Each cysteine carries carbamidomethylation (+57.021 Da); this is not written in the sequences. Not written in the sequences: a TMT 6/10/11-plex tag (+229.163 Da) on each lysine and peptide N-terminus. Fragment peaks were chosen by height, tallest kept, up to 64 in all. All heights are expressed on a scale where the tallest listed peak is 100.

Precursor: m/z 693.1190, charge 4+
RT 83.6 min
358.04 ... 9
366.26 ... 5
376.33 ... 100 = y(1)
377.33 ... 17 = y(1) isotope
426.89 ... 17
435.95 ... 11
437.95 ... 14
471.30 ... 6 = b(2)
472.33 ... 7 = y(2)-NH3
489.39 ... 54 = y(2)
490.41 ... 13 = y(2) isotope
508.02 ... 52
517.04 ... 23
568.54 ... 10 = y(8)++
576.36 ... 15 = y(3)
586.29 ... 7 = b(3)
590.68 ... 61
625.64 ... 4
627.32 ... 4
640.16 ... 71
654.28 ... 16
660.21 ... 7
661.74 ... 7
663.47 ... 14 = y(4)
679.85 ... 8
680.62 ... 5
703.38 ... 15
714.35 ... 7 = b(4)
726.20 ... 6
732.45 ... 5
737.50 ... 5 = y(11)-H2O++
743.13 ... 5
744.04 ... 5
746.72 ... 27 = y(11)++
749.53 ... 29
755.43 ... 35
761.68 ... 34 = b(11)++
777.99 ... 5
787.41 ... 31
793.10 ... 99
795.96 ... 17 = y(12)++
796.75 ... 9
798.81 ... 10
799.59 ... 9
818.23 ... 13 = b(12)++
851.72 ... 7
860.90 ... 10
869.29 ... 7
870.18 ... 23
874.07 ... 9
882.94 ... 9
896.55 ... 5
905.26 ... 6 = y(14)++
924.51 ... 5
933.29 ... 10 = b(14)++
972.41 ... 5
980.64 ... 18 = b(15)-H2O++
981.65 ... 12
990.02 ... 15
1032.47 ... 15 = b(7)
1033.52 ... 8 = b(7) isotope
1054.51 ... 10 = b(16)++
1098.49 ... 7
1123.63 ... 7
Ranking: {"QLDQCSAFVNEIETIESSLK": "90%"}
Mods: only the fixed ones | Molecular formula: C114[13C]8H199N27[15N]2O41S | Calculated monoisotopic mass: 2768.4308 Da | Mass error: +5.8 ppm | Share of listed intensity explained: 37% | Cleavages seen: 14 of 19 | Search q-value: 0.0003 | Stretches of unproven order: Q1-L2, C5-S6, N10-E11, E13-T14, I15-E16

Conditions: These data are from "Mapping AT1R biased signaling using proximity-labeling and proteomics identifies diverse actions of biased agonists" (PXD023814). The analysed material came from Homo sapiens. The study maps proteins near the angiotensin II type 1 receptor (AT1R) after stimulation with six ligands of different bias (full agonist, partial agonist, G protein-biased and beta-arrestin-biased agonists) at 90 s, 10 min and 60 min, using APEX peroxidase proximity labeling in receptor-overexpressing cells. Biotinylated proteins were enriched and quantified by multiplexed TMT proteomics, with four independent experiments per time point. Experimental condition: material: cells (streptavidin-enriched proximity-labeled proteins); genotype: doxycycline-inducible AT1R-APEX overexpression; extract: biotin-streptavidin enrichment; method: TMT multiplexed labeling, Orbitrap. Enzyme: trypsin. The experiment used CID for fragmentation. Fragment tolerance: 0.5 m/z.